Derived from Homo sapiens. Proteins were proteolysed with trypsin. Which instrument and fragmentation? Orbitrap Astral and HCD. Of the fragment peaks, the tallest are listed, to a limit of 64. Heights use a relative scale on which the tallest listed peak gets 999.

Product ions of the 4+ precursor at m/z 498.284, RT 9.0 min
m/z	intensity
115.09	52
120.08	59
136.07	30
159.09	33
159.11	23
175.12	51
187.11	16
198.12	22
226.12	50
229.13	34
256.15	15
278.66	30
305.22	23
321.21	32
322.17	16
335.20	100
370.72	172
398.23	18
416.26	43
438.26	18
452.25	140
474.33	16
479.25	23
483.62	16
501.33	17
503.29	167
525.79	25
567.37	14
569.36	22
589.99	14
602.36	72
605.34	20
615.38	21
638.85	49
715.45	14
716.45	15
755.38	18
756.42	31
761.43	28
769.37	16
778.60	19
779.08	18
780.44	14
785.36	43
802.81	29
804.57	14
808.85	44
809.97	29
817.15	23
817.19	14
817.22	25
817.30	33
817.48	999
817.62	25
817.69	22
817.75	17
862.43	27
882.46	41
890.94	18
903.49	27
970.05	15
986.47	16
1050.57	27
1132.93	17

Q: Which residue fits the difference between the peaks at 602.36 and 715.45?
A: Measured gap 113.09 versus residue mass 113.08: a match to leucine or isoleucine (L/I).

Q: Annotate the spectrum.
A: 175.12 is y_1; 416.26 is y_4; 503.29 is y_5; 602.36 is y_6; 715.45 is y_7; 278.66 is b_2^2; 335.20 is b_3^2; 370.72 is b_4^2; 903.49 is b_5; 452.25 is b_5^2; 1050.57 is b_6; 525.79 is b_6^2; 229.13 is y_2-17; 120.08 is F immonium; 136.07 is Y immonium; 305.22 is intact tag

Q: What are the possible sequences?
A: (+304.21)-HNIAYFPQIVSVAAR
ID confidence: secure